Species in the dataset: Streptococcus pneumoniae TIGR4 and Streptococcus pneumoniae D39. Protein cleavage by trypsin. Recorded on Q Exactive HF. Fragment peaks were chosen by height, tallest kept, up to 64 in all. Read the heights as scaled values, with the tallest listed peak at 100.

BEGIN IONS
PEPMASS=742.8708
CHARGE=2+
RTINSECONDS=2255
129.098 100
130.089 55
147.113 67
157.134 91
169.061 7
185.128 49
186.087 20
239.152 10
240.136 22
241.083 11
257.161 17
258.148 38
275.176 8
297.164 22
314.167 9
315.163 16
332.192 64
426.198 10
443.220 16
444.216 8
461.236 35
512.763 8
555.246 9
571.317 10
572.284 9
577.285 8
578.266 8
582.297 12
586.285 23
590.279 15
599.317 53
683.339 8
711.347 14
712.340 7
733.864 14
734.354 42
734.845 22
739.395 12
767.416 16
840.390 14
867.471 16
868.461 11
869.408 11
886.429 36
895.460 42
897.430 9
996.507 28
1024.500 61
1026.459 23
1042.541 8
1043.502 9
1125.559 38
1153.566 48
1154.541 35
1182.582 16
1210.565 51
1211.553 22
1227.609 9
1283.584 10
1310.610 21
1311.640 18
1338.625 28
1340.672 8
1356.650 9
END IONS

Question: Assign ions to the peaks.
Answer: {"a2": 157.134, "y1": 147.113, "y3": 332.192, "b9": 1024.500, "y1-NH3": 130.089, "b5": 599.317, "b11": 1210.565, "b2": 185.128, "b10": 1153.566, "parent-NH3(2+)": 734.354, "b8": 895.460, "a10": 1125.559, "y2-NH3": 258.148, "y8": 886.429, "y10-NH3": 1154.541, "y4": 461.236, "a9": 996.507, "b12": 1338.625, "y10(2+)": 586.285, "internal GQ": 186.087, "y2-H2O": 257.161, "y3-NH3": 315.163, "b7": 767.416, "a11": 1182.582, "a8": 867.471, "b4": 443.220, "y5": 590.279, "parent-H2O(2+)": 733.864, "b5-NH3": 582.297, "y8-NH3": 869.408, "y11-NH3": 1283.584, "internal PAQE": 426.198, "a5": 571.317, "b3": 314.167, "internal PAQEE": 555.246, "y2": 275.176, "y4-NH3": 444.216, "b10(2+)": 577.285, "b9(2+)": 512.763, "y9": 1042.541}

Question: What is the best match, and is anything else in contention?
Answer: ALEERPAQEEGQK - 99%

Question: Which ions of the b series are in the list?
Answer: b2, b3, b4, b5, b7, b8, b9, b10, b11 and b12.

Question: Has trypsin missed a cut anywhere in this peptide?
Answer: None were missed.